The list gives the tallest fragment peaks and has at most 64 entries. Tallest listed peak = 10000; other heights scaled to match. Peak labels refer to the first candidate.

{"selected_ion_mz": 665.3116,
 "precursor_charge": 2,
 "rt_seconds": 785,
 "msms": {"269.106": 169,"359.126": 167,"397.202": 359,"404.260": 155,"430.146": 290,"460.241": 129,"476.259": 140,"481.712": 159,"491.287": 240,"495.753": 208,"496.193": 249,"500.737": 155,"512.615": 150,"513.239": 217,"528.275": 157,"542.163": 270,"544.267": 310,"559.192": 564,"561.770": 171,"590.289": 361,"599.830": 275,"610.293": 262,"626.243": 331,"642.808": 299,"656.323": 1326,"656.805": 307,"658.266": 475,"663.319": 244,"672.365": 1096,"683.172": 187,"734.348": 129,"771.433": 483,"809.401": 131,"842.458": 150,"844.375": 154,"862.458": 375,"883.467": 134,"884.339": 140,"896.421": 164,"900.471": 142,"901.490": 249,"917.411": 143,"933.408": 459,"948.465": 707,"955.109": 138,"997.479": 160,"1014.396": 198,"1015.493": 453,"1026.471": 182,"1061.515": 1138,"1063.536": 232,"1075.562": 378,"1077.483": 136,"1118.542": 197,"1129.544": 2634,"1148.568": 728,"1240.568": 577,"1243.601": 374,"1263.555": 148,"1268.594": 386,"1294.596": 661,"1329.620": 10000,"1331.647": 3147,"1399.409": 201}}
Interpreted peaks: 269.11 y2, 397.20 y3, 544.27 y4, 672.37 y5, 771.43 y6, 900.47 y7, 1015.49 y8, 1129.54 y9, 430.15 b4, 559.19 b5, 658.27 b6, 933.41 b8, 1061.52 b9, 1148.57 b10, 883.47 y7-NH3, 997.48 y8-H2O, 1240.57 y10-H2O, 542.16 b5-NH3, 656.32 precursor-H2O 2+, 656.81 precursor-NH3 2+, 1329.62 precursor, 404.26 internal KFK, 491.29 internal KFKS
Proposed sequence: AENDEVKFKSY 0.99
Mods: none
Chemical formula: C59H88N14O21
Theoretical neutral mass: 1328.6248 Da
Precursor error: -12.2 ppm
Intensity explained: 64%
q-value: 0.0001
Protein: Protein Jade-1 (JADE1, Q6IE81)
Protein's organism: Homo sapiens
Order not shown by the fragments: A1-E2

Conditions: Sample species: Homo sapiens. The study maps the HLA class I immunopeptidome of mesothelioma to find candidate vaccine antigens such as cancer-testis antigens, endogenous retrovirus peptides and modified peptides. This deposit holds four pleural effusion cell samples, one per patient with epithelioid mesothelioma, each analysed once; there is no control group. Experimental condition: material: pleural effusion cells; clinical group: epithelioid malignant pleural mesothelioma; extract: HLA class I peptides (W6/32 immunoprecipitation). Enzyme field: none; sample not digested. The mass spectrometer used for acquisition was Bruker Daltonics timsTOF series.